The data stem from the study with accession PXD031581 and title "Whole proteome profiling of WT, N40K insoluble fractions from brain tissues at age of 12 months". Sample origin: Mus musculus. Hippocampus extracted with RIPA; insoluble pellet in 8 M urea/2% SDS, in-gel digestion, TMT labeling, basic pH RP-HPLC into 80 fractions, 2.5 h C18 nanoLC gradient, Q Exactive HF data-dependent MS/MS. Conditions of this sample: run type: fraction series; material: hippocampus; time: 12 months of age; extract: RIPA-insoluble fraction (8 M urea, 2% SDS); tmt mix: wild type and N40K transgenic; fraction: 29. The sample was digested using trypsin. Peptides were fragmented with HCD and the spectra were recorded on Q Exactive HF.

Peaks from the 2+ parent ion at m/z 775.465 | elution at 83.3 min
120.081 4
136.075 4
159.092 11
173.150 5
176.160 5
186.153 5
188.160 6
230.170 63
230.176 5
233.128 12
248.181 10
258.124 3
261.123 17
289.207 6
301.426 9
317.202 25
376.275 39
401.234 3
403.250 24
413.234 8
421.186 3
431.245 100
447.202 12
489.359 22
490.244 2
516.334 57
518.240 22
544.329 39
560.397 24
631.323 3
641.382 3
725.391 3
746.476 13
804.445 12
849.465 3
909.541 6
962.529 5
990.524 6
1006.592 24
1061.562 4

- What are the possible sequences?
  [+229.1629]-SNIPYWAIK[+229.1629]
Confidence: near certain
Not ruled out: none

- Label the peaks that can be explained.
  136.08: Imm-Y | 159.09: Imm-W | 230.17: whole tag | 233.13: internal-PY-CO | 258.12: internal-WA | 261.12: internal-PY | 289.21: a1 | 317.20: b1 | 376.28: y1 | 403.25: a2 | 413.23: b2-H2O | 421.19: internal-YWA | 431.25: b2 | 447.20: internal-PYW | 489.36: y2 | 516.33: a3 | 518.24: internal-PYWA | 544.33: b3 | 560.40: y3 | 631.32: internal-PYWAI | 641.38: b4 | 746.48: y4 | 804.45: b5 | 909.54: y5 | 962.53: a6 | 990.52: b6 | 1006.59: y6 | 1061.56: b7

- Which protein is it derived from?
  Cathepsin F (Ctsf, Q9R013), residues 420 to 428.